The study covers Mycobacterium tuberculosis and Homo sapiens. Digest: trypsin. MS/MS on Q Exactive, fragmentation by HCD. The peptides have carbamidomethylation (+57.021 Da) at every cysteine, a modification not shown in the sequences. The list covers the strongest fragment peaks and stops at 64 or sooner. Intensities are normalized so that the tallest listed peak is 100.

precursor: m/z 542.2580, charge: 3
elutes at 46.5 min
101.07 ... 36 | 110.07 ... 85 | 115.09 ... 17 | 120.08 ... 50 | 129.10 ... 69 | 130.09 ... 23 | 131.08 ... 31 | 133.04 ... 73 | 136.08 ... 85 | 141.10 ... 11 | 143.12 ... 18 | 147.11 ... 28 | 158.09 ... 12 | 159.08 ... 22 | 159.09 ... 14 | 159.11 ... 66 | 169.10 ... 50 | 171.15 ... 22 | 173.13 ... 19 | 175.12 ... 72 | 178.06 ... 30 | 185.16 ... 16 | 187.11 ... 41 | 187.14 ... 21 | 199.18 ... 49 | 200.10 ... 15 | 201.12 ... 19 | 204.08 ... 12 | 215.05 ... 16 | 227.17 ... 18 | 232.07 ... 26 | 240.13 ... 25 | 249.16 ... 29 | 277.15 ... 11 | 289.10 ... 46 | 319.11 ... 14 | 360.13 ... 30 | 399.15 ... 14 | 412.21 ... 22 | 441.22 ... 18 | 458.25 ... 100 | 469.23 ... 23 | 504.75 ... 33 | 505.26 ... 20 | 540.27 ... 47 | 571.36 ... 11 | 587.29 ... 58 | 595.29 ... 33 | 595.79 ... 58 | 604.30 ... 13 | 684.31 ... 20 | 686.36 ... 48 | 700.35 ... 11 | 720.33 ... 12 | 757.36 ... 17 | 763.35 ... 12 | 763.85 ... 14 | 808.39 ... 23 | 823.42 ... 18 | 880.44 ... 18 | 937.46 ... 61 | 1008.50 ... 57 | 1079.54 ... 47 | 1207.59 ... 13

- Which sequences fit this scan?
  VSACQAAGGHVEPWR [confident]

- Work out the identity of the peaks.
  [(101.07, "imm Q"), (110.07, "imm H"), (131.08, "int. SA-CO"), (133.04, "imm C(cam)"), (158.09, "y1-NH3"), (159.08, "int. SA"), (159.09, "imm W"), (159.11, "a2"), (169.10, "b2-H2O"), (175.12, "y1"), (187.11, "b2"), (200.10, "int. QA"), (204.08, "int. AC-CO"), (232.07, "int. AC"), (240.13, "b3-H2O"), (289.10, "int. CQ"), (319.11, "int. SAC"), (360.13, "int. ACQ"), (412.21, "y6++"), (441.22, "y3-NH3"), (458.25, "y3"), (469.23, "y8++"), (504.75, "y9++"), (540.27, "y10++"), (587.29, "y4"), (595.29, "y11-H2O++"), (595.79, "y11-NH3++"), (604.30, "y11++"), (684.31, "y12++"), (686.36, "y5"), (763.35, "y14++"), (763.85, "y14++ 13C"), (823.42, "y6"), (880.44, "y7"), (937.46, "y8"), (1008.50, "y9"), (1079.54, "y10"), (1207.59, "y11")]

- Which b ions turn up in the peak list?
  b2.